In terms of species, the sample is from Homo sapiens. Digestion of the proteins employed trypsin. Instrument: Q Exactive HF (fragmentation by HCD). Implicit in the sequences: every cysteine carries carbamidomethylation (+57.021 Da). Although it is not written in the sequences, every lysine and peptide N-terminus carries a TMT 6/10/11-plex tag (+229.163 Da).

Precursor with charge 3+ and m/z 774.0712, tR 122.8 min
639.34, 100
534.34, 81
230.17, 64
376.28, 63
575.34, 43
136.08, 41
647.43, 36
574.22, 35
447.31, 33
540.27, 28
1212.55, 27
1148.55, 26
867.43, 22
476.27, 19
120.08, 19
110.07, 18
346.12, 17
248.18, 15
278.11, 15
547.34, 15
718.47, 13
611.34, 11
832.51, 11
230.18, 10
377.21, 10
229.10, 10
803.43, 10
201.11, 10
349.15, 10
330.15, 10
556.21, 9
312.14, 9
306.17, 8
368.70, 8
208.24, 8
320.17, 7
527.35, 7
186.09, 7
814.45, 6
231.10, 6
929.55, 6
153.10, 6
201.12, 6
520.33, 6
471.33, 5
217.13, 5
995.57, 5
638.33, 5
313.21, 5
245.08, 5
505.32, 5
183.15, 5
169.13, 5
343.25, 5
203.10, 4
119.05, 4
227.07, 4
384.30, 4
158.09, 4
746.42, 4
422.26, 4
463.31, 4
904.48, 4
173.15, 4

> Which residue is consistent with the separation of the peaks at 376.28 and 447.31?
Gap: 71.03 | Match: alanine (A) | Residue mass: 71.04

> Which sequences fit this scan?
M[Oxidation]YVPMTEDIYNAISAK (0.99)

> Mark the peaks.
{"y1": 376.28, "y2": 447.31, "y3": 534.34, "y4": 647.43, "y5": 718.47, "y6": 832.51, "y7": 995.57, "b1": 377.21, "b2": 540.27, "b3": 639.34, "b5": 867.43, "b8": 1212.55, "b2-CH4SO": 476.27, "b3-CH4SO": 575.34, "b5-CH4SO": 803.43, "b6-CH4SO": 904.48, "b8-CH4SO": 1148.55, "a3": 611.34, "int(NA-CO)": 158.09, "int(NA)": 186.09, "int(PM-CO)": 201.11, "int(IS)": 201.12, "int(TE-CO)": 203.10, "int(ED-H2O)": 227.07, "int(PM)": 229.10, "int(TE)": 231.10, "int(ED)": 245.08, "int(YN)": 278.11, "int(PMT-H2O)": 312.14, "int(PMT)": 330.15, "int(TED)": 346.12, "int(YNA)": 349.15, "int(PMTED)": 574.22, "Imm-Y": 136.08, "whole tag": 230.17}

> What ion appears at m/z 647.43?
m/z 647.43 corresponds to y4, i.e. the last 4 residues (ISAK), charge 1+.

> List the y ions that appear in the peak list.
y1, y2, y3, y4, y5, y6 and y7.

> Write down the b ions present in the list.
b1, b2, b3, b5 and b8.

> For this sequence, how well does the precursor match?
By calculation the m/z is 774.0705, which means an error of +0.9 ppm.